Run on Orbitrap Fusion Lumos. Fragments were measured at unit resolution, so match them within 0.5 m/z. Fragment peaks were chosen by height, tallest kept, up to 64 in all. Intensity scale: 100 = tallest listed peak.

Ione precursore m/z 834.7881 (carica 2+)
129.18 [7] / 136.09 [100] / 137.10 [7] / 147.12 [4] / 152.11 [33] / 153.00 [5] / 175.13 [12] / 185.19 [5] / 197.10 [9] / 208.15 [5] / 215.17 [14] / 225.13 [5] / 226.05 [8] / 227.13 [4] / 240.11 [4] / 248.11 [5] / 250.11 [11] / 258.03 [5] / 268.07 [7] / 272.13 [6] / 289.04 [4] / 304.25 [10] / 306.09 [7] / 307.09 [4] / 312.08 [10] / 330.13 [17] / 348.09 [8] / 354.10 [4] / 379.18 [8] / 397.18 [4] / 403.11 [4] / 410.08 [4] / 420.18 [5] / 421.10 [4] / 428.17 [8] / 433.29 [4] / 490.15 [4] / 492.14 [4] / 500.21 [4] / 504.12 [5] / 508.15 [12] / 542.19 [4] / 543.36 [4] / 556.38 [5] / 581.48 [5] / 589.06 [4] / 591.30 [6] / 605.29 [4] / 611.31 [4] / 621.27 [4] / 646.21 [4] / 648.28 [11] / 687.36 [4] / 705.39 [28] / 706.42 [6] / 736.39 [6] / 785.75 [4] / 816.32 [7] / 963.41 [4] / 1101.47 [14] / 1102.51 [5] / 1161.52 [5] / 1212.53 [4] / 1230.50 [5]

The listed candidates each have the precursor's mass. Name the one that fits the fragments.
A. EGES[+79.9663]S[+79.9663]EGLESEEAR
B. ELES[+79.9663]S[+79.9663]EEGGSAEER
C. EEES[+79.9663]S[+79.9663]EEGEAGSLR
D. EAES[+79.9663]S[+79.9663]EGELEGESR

B, that is, ELES[+79.9663]S[+79.9663]EEGGSAEER.

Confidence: secure
Fragment ions: 175.13 is y1, 215.17 is a2, 225.13 is b2-H2O, 304.25 is y2, 433.29 is y3, 591.30 is y5, 648.28 is y6, 687.36 is y7-H2O, 705.39 is y7, 706.42 is y7 M+1, 816.32 is y8-H2O, 963.41 is y9